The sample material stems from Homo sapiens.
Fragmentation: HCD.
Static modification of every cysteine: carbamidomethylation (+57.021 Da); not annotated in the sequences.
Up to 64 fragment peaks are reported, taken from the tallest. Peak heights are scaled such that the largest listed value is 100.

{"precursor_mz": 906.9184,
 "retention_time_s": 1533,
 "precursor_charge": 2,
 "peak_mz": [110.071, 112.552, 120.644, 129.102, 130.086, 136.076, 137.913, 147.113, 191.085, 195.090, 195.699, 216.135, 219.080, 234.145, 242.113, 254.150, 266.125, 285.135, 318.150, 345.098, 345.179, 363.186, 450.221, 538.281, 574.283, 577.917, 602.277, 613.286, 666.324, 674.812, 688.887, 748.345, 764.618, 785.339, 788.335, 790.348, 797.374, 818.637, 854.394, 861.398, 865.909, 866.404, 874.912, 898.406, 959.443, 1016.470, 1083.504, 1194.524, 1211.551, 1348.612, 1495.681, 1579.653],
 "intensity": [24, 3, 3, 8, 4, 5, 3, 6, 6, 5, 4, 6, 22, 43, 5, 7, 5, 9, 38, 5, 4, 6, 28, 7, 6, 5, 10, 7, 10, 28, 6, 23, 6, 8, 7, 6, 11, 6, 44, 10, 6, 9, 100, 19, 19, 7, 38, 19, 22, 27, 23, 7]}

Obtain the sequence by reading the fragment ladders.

With a charge of 2+, the precursor at m/z 906.9184 amounts to 1811.822 Da as a neutral molecule.

y series, C-terminal residue first, counted from water plus a proton (19.018):
y1 147.113: +128.095 = K
y2 234.145: +87.032 = S
y3 363.186: +129.041 = E
y4 450.221: +87.035 = S
y5 613.286: +163.065 = Y
y7 797.374: +184.088 = possibly P + S (order not shown)
y8 854.394: +57.020 = G
y10 1083.504: +229.110 = possibly Q + T (order not shown)
y11 1211.551: +128.047 = Q
y12 1348.612: +137.061 = H
y13 1495.681: +147.069 = F
Subtracting the last y ion from MH+: 317.15 = a gap (residues unknown)

Beginning at a proton (1.007), read the b ions from the N-terminus:
b2 219.080: +218.073 = possibly A + M(+15.99), or M + S (order not shown)
b3 318.150: +99.070 = V
b5 602.277: +284.127 = possibly F + H (order not shown)
b? 959.443: +357.166 = a gap (residues unknown)
b? 1016.470: +57.027 = G

Sequence with mass gaps: [gap 218.073]VFHQ[gap 229.110]G[gap 184.088]YSESK.

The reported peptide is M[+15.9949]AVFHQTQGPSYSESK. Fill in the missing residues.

218.073: M[+15.9949]A, 218.073 by calculation
229.110: TQ, 229.106 by calculation
184.088: PS, 184.085 by calculation
Total: 1811.815 Da calculated, 1811.822 Da from the precursor.

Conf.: firm, 99%
Fragment annotation: 147.113 -> y1, 234.145 -> y2, 363.186 -> y3, 450.221 -> y4, 613.286 -> y5, 797.374 -> y7, 854.394 -> y8, 1083.504 -> y10, 1211.551 -> y11, 1348.612 -> y12, 674.812 -> y12++, 1495.681 -> y13, 748.345 -> y13++, 219.080 -> b2, 318.150 -> b3, 602.277 -> b5, 959.443 -> b8, 1016.470 -> b9, 790.348 -> b14++, 129.102 -> y1-H2O, 130.086 -> y1-NH3, 216.135 -> y2-H2O, 345.179 -> y3-H2O, 1194.524 -> y11-NH3, 254.150 -> b3-CH4SO, 538.281 -> b5-CH4SO, 191.085 -> a2, 574.283 -> a5, 874.912 -> p-CH4SO++, 898.406 -> p-NH3++, 242.113 -> int GPS, 266.125 -> int HQ, 285.135 -> int FH, 110.071 -> Imm-H, 136.076 -> Imm-Y